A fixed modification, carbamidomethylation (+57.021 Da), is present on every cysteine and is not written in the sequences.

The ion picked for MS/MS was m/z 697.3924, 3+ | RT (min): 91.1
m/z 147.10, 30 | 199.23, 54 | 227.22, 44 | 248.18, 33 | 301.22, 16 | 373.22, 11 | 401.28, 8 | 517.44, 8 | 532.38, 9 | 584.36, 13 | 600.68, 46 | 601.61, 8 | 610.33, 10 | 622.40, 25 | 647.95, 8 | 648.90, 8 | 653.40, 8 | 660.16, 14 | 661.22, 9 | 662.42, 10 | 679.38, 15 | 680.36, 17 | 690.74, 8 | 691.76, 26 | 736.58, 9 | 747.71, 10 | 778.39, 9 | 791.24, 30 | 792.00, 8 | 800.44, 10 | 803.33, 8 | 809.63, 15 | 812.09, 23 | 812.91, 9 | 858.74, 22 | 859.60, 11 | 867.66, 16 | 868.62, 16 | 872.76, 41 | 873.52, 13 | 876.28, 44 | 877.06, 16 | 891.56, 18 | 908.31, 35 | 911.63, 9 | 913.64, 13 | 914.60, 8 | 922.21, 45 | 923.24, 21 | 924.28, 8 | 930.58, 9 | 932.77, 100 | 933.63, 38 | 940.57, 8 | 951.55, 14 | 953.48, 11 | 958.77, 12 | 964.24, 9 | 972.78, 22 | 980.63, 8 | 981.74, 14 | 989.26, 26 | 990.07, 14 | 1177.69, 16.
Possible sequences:
  LLLQEVRLPDLPGNYVTK with a sodium ion in place of a proton (+21.982 Da) (unlocalised)	0.90
Neutral mass: 2089.155 Da
Identified fragments: 147.10 is y1, 199.23 is a2, 227.22 is b2, 248.18 is y2, 600.68 is b10^2, 622.40 is y16^3, 647.95 is b11-H2O^2, 679.38 is b6-NH3, 691.76 is precursor-H2O^3, 747.71 is y13^2, 778.39 is y7, 791.24 is b14^2, 812.09 is y14^2, 872.76 is b15^2, 876.28 is y15^2, 891.56 is y8, 922.21 is b16^2, 932.77 is y16^2, 972.78 is b17^2, 989.26 is y17^2

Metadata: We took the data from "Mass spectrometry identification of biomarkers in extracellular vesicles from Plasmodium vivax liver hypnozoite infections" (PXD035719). Sample details: material: plasma extracellular vesicles. Proteolytic enzyme: trypsin. Instrument: Orbitrap Fusion Lumos, HCD. Expect fragment mass errors of up to 0.5 m/z.